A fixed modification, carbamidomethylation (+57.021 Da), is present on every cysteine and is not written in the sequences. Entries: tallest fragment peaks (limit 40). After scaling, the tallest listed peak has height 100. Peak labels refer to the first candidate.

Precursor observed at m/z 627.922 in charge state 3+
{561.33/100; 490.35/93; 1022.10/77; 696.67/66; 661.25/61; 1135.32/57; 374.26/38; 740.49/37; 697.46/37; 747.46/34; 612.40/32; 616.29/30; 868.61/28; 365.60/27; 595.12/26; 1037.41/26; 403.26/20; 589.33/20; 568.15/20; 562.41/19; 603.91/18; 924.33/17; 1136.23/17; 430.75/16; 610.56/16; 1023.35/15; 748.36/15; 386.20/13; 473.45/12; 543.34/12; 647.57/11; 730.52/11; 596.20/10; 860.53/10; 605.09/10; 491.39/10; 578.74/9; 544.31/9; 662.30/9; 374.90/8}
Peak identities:
- y3+ +QQK, 403.26
- y4+ +S, 490.35
- y5+ +A, 561.33
- y6+ +W, 747.46
- y6++, 374.26
- y7+ +L, 860.53
- y7++, 430.75
- b5+, 595.12
- b8+ +S[Phospho]ME, 1022.10
- b9+ +L, 1135.32
- b9++, 568.15
- b10++ +W, 661.25
- b11++ +A, 696.67
- b12++ +S, 740.49
- b14++ +QQ, 868.61
- y3-NH3+, 386.20
- y5-H2O+, 543.34
- b8-H3PO4+, 924.33
- b9-H3PO4+, 1037.41
- b10-H3PO4++, 612.40
- y4+ iso1, 491.39
- y5+ iso1, 562.41
- b5+ iso1, 596.20
- y6+ iso1, 748.36
- b9+ iso1, 1136.23
Proposed sequence: INS[Phospho]AES[Phospho]MELWASQQK
Estimated confidence: 90%
Also possible: n/a
Elemental formula: C73H118N20O32P2S
Calculated monoisotopic mass: 1880.7417 Da
Intensity explained: 78%
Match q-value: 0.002
Organism: Arabidopsis thaliana

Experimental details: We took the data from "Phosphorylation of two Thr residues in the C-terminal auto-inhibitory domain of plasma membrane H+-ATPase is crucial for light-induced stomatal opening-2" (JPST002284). This one is from Arabidopsis thaliana. Sample conditions: material: guard cell protoplasts; extract: phosphopeptide enrichment (HAMMOC titania). Proteolysis: trypsin. The measurements were made on LTQ Orbitrap. Fragments were measured at unit resolution, so match them within 0.5 m/z.